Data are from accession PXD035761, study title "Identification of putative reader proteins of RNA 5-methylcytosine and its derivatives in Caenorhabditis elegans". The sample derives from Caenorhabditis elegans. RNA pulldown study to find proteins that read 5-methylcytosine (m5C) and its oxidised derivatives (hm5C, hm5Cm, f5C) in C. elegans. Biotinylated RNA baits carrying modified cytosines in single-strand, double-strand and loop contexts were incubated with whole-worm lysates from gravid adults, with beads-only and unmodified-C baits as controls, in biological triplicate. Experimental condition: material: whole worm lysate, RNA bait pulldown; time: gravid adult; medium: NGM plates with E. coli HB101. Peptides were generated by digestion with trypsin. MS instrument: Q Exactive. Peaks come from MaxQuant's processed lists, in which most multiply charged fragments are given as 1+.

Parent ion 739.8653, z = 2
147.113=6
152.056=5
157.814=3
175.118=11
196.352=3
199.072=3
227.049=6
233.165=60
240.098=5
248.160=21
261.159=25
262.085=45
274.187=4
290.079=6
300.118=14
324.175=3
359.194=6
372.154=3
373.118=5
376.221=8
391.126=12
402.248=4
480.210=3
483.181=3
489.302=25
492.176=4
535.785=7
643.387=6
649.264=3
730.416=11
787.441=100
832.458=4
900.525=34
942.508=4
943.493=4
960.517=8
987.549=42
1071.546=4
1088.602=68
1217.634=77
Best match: TC(cam)ETSLGSLQGAVR
Certainty: 99%
Modified residues: carbamidomethylation on C2
Molecular formula: C59H103N19O23S
Monoisotopic mass: 1477.7195 Da
Error: -2.3 ppm
Explained intensity: 65%
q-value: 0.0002
Neutral mass: 1477.716 Da
Order not shown by the fragments: T1-C2, L9-Q10, G11-A12
Fragment ions: 175.12 (y1), 262.09 (b2), 274.19 (y2), 290.08 (internal C(cam)E), 359.19 (internal TSLG), 373.12 (b3-H2O), 391.13 (b3), 402.25 (y4), 492.18 (b4), 643.39 (y6), 730.42 (y7), 787.44 (y8), 900.53 (y9), 987.55 (y10), 1088.60 (y11), 1217.63 (y12)